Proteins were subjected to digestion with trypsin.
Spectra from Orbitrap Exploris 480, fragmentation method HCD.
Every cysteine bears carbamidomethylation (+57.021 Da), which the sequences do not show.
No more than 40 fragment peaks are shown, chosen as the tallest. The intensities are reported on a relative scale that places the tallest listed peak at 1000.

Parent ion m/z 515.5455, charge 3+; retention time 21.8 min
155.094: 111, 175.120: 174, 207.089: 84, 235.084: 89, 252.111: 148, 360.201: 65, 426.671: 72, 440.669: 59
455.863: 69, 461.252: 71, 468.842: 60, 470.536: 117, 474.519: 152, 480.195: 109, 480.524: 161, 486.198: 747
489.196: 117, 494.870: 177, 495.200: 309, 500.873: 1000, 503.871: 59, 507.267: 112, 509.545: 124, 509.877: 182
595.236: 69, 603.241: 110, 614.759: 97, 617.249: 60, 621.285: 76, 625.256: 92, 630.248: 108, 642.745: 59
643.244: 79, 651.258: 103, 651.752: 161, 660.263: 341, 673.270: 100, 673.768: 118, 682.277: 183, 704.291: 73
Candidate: HNTYLQECTGQR with a calcium ion in place of two protons (+37.947 Da) (unlocalised) [favoured]
Measured neutral mass: 1543.615 Da
Assigned peaks:
155.094: 111 unknown, 175.120: 174 y1, 207.089: 84 unknown, 235.084: 89 b2-NH3, 252.111: 148 b2, 360.201: 65 y3, 426.671: 72 unknown, 440.669: 59 unknown
455.863: 69 unknown, 461.252: 71 y4, 468.842: 60 unknown, 470.536: 117 unknown, 474.519: 152 unknown, 480.195: 109 unknown, 480.524: 161 unknown, 486.198: 747 unknown
489.196: 117 unknown, 494.870: 177 unknown, 495.200: 309 unknown, 500.873: 1000 unknown, 503.871: 59 unknown, 507.267: 112 unknown, 509.545: 124 precursor-H2O+++, 509.877: 182 precursor-NH3+++
595.236: 69 unknown, 603.241: 110 unknown, 614.759: 97 unknown, 617.249: 60 unknown, 621.285: 76 y5, 625.256: 92 unknown, 630.248: 108 unknown, 642.745: 59 unknown
643.244: 79 unknown, 651.258: 103 unknown, 651.752: 161 unknown, 660.263: 341 unknown, 673.270: 100 unknown, 673.768: 118 unknown, 682.277: 183 unknown, 704.291: 73 y11++